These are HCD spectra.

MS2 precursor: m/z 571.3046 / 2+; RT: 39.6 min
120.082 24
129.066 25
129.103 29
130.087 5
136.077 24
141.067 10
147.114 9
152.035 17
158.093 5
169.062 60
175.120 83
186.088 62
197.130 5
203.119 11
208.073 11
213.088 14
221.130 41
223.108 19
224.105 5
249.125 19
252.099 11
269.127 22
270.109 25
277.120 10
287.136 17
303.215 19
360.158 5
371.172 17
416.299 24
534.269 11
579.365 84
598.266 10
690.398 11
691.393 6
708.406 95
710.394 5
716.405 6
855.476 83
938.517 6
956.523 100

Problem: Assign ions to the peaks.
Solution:
mz,ion
175.120,y1 +R
303.215,y2 +K
416.299,y3 +L
579.365,y4 +Y
708.406,y5 +E
855.476,y6 +F
956.523,y7 +T
186.088,b2 +GQ
287.136,b3 +T
690.398,y5-H2O
938.517,y7-H2O
169.062,b2-NH3
269.127,b3-H2O
270.109,b3-NH3
158.093,a2
221.130,TF-CO internal
249.125,TF internal
277.120,FE internal
120.082,imm(F)
136.077,imm(Y)

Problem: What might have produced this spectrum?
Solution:
1) GQTFEYLKR (prob. 99%)